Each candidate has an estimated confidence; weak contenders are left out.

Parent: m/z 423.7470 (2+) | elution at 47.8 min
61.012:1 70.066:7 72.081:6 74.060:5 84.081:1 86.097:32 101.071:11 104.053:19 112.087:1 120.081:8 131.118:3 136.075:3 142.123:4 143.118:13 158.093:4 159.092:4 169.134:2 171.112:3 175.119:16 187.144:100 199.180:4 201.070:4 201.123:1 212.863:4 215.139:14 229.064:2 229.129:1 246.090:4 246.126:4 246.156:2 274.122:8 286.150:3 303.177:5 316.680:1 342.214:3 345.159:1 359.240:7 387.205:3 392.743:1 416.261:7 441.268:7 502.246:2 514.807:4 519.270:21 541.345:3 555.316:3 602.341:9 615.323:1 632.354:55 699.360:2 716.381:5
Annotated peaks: 175.12 y1, 246.16 y2, 359.24 y3, 519.27 y4, 632.35 y5, 316.68 y5^2+, 215.14 b2, 158.09 y1-NH3, 229.13 y2-NH3, 342.21 y3-NH3, 502.25 y4-NH3, 615.32 y5-NH3, 74.06 a1, 187.14 a2, 246.13 internal LC(cam)-CO, 274.12 internal LC(cam), 345.16 internal C(cam)LA, 387.21 internal ILC(cam), 86.10 immonium L/I, 112.09 immonium R-NH3
Peptide: TILC(cam)LAR
Match probability: 0.99
Monoisotopic mass: 845.4793 Da
Precursor error: +0.2 ppm
Share of listed intensity explained: 65%
Bond coverage: 5 of 6
Observed mass: 845.479 Da
Order not fixed by the main ion series: T1-I2

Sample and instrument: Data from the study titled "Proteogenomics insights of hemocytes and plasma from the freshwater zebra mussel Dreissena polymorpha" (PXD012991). Taxon: Dreissena polymorpha. The protein sample was treated with trypsin for digestion. The mass spectrometer was Q Exactive.